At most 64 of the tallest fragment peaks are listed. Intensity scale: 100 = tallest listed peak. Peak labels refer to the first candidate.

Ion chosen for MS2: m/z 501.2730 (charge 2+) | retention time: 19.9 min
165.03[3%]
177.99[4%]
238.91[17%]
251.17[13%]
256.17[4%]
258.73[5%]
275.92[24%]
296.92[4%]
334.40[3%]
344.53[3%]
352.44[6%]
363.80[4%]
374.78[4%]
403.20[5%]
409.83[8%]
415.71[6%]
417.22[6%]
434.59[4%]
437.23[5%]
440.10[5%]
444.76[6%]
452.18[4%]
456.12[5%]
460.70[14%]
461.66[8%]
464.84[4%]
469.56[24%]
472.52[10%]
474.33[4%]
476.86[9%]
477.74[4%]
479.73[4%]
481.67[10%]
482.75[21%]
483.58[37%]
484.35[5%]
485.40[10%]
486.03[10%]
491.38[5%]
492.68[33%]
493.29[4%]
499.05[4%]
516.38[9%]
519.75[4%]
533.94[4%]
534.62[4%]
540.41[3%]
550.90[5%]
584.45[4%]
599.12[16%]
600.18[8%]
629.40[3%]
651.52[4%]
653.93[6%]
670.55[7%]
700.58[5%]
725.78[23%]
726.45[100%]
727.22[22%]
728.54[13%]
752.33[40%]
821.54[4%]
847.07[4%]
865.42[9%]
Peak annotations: 403.20 y3; 516.38 y4; 629.40 y5; 726.45 y6; 275.92 b2; 486.03 b4; 599.12 b5; 600.18 b5 M+1
ID: M(ox)QPLLQQK [0.95]
Mods: oxidation on M1 | Molecular formula: C43H76N12O13S | Calculated mass: 1000.5376 Da | Mass error: -6.1 ppm | Intensity explained: 26% | Cleavages seen: 4 of 7 | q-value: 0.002 | From protein: Zinc resistance-associated protein (Defa_17690, A0ABQ0E9H5) | Residues: 62-69 | Taxon: Desulfovibrio falkowii | Stretches of unproven order: M1-Q2, Q6-K8

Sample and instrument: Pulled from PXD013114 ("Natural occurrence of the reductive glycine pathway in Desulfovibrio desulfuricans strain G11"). The sample material stems from Desulfovibrio falkowii. Sample details: strain: G11 (DSM 7057); material: cells; medium: heterotrophic (acetate/H2/CO2/sulphate); time: late exponential phase. Digest: trypsin. Setup: LTQ Orbitrap, CID. Fragments were measured at unit resolution, so match them within 0.5 m/z.